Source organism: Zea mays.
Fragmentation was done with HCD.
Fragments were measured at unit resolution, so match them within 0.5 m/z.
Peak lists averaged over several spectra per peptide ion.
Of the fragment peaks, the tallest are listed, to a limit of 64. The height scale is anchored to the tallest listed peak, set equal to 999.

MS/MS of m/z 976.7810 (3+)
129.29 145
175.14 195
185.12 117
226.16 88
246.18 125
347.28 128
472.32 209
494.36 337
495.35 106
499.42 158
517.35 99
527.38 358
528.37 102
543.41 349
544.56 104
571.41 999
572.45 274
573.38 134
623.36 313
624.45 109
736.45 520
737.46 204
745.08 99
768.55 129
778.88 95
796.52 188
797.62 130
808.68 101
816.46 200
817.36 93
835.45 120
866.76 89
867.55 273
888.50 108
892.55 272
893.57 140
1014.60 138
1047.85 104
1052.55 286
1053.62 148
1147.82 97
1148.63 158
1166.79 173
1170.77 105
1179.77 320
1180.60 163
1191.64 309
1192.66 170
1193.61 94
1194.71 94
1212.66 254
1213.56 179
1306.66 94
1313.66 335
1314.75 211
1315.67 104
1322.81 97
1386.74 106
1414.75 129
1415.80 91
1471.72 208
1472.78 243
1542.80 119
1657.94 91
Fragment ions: y1 = 175.14 | y2 = 246.18 | y3 = 347.28 | y4 = 494.36 | y5 = 623.36 | y6 = 736.45 | y7 = 835.45 | y8 = 892.55 | y9 = 1052.55 | y10 = 1212.66 | y11 = 1313.66 | y12 = 1414.75 | y13 = 1471.72 | y14 = 1542.80 | y15 = 1657.94 | y22++ = 1179.77 | b4 = 472.32 | b5 = 571.41 | b8 = 796.52 | b9 = 867.55 | b10 = 1014.60 | b13 = 1386.74 | b16++ = 808.68 | b20++ = 1047.85 | y22-H2O++ = 1170.77 | a5 = 543.41 | y4 isotope = 495.35 | y5 isotope = 624.45 | y6 isotope = 737.46 | y9 isotope = 1053.62 | y10 isotope = 1213.56 | y11 isotope = 1314.75 | y12 isotope = 1415.80
Possible sequences:
1. VRDTVPGAAM(ox)EQDAGTTC(cam)C(cam)GVLEFTAR, 99%
Explained intensity: 62% | Bonds covered: 20 of 26